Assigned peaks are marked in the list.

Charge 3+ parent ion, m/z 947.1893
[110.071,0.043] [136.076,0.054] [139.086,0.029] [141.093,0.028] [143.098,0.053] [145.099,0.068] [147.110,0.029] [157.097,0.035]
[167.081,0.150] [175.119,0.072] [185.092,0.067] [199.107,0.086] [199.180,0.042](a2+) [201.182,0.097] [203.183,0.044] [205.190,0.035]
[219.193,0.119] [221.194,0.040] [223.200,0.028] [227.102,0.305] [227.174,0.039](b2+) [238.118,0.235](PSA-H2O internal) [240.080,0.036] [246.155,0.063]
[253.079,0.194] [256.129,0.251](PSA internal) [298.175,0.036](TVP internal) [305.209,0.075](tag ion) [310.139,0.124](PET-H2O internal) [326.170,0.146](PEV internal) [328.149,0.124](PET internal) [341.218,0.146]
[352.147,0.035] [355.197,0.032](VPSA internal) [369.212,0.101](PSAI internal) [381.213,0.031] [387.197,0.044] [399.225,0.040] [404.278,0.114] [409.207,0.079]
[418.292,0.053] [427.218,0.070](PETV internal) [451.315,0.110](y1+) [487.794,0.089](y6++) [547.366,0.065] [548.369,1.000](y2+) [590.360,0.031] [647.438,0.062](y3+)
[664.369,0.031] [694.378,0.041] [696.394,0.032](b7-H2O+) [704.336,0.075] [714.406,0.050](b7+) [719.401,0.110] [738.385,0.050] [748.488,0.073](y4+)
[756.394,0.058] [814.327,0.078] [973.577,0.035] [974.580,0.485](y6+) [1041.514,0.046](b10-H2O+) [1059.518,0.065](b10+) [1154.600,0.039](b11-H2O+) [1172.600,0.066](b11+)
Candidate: LLETTGVTDELPEVPSAIPETVPK[iTRAQ8plex] - 90%
PTMs: an iTRAQ 8-plex tag on K24; Formula: C120[13C]7H211N28[15N]O43; Calculated monoisotopic mass: 2838.5421 Da; Share of listed intensity explained: 55%; Bond coverage: 9 of 23; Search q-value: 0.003; Protein match: Charged multivesicular body protein 4b (C7M84_000947, A0A3R7PXM5); Protein's organism: Penaeus vannamei; Observed mass: 2838.546 Da; Order taken from the database: E3-V7, T8-E10, P12-I18, P19-E20

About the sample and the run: Organism of origin: Penaeus vannamei. Experimental condition: material: hepatopancreas; treatment: white spot syndrome virus infection; time: 12 h post infection. Proteins were digested with trypsin. What were the spectra measured on? Q Exactive HF.